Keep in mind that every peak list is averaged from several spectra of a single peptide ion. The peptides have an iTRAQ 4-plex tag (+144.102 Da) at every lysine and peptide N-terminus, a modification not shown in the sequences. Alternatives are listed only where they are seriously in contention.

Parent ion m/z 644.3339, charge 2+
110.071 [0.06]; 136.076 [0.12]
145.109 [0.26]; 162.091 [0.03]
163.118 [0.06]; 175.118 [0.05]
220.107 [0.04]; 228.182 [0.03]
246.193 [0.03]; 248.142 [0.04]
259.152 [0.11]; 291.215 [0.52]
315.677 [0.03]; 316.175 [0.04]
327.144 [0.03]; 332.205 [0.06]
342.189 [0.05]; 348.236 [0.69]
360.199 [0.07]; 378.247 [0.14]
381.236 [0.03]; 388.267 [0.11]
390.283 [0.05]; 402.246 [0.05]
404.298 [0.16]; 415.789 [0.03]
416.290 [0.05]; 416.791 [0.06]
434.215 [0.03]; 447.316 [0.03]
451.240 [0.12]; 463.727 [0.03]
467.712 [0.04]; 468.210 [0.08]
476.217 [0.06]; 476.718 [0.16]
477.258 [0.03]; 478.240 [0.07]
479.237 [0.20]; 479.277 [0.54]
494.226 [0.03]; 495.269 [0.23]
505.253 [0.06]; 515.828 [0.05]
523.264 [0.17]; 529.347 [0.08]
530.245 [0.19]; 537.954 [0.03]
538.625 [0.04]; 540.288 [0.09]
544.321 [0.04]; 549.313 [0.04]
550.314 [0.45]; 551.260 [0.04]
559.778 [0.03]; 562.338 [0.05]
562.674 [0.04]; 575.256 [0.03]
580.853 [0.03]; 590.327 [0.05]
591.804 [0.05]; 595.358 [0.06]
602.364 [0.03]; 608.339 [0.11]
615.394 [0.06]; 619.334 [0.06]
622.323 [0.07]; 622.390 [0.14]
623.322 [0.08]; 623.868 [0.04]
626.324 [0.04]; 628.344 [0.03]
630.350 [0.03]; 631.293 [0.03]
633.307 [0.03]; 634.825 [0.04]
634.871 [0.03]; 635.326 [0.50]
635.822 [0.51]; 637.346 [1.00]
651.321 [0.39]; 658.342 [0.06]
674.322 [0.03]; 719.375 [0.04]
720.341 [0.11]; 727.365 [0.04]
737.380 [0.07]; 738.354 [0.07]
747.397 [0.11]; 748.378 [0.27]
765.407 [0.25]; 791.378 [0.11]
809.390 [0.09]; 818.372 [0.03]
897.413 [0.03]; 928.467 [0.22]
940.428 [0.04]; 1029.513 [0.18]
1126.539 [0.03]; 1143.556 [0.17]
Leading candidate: NTYQSAMGK
Reliability: 99%
Formula: C49[13C]6H90N14[15N]2O17S
Monoisotopic mass: 1286.6533 Da
Explained intensity: 64%
What each peak is:
  136.076 immonium Y
  145.109 intact tag
  259.152 b1
  291.215 y1
  332.205 a2
  342.189 b2-18
  348.236 y2
  360.199 b2
  479.277 y3
  495.269 a3
  505.253 b3-18
  523.264 b3
  550.314 y4
  619.334 y5-18
  623.322 a4
  633.307 b4-18
  635.326 parent-18^2+
  635.822 parent-17^2+
  637.346 y5
  651.321 b4
  720.341 b5-18
  738.354 b5
  747.397 y6-18
  748.378 y6-17
  765.407 y6
  791.378 b6-18
  809.390 b6
  928.467 y7
  940.428 b7
  1029.513 y8

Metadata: organism=Plasmodium falciparum. MS2 fragmentation method: HCD.